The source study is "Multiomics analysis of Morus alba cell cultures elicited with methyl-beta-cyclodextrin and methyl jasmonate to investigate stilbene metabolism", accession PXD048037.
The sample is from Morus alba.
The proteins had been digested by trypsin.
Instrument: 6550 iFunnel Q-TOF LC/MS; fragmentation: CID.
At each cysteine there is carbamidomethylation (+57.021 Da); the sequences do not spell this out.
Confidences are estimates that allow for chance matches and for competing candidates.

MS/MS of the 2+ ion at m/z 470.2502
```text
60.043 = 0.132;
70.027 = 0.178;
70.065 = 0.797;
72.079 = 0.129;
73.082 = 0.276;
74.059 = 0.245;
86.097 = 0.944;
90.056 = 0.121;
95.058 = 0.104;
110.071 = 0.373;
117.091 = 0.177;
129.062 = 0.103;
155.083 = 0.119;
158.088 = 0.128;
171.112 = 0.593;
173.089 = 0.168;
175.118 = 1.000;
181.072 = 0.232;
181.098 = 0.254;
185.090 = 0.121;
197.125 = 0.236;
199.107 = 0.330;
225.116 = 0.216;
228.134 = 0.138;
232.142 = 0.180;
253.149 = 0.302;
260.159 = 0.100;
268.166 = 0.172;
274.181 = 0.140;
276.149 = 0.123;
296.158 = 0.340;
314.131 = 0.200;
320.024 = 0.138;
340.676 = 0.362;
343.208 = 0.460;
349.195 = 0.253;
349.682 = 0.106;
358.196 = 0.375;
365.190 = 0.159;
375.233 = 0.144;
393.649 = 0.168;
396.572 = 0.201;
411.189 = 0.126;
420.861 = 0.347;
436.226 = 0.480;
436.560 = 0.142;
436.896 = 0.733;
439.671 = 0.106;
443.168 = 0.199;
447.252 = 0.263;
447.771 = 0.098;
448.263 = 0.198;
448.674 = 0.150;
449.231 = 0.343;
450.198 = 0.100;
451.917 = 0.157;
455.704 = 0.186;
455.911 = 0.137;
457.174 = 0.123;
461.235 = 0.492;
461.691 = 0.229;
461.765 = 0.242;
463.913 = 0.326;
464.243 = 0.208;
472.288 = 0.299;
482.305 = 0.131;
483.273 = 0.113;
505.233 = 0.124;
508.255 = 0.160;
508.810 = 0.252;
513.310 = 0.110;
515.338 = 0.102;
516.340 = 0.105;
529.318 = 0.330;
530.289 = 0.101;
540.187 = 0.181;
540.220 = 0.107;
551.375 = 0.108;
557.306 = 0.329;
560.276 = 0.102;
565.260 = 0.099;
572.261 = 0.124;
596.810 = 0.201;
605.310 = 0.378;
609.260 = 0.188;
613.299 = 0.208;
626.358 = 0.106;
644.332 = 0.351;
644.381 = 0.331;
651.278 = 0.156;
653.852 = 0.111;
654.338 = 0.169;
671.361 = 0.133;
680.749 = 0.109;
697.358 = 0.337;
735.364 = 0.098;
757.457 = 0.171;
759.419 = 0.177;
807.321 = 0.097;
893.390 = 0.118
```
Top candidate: [-17.0265]-QLADGPSIR, 99%
Modifications: cyclisation to pyroglutamate on the N-terminus
Elemental formula: C40H66N12O14
Share of listed intensity explained: 29%
Backbone bonds with an ion: 6 of 8
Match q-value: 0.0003
From protein: Aminomethyltransferase (L484_014190, W9RJW9)
Precursor neutral mass: 938.486 Da
Order not shown by the fragments: Q1-L2, S7-I8
Fragment matches:
60.04 → immonium S
70.07 → immonium P
86.10 → immonium L/I
175.12 → y1
197.13 → a2
228.13 → y4-NH3²⁺
268.17 → a3
296.16 → b3
349.68 → y7-NH3²⁺
358.20 → y7²⁺
375.23 → y3
411.19 → b4
450.20 → b5-H2O
461.24 → precursor-H2O²⁺
472.29 → y4
529.32 → y5
565.26 → b6
644.33 → y6
697.36 → y7-H2O